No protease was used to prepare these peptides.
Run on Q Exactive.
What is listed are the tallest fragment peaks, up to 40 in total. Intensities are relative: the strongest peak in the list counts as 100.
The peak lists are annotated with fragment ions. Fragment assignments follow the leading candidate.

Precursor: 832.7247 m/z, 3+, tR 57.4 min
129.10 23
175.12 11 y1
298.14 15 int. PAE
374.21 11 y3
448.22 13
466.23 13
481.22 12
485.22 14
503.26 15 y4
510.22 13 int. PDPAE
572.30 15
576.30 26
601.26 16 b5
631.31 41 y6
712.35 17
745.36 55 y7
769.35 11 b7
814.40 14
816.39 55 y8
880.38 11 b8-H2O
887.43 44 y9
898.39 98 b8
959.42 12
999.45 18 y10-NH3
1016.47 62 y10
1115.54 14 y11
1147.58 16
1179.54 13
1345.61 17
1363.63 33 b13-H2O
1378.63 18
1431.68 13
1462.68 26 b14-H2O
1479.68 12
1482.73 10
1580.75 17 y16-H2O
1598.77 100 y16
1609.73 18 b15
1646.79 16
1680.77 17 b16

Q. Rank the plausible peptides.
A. KMEPDPAEPPSTTVEAANGAEQAR
Probability correct: 0.99

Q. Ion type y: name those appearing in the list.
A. y1, y3, y4, y6, y7, y8, y9, y10, y11 and y16.

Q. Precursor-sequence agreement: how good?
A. Taking 832.7272 as the calculated m/z, the error equals -3.0 ppm.

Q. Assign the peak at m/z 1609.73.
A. The peak at m/z 1609.73 comes from b15, that is, the first 15 residues (KMEPDPAEPPSTTVE), charge 1+.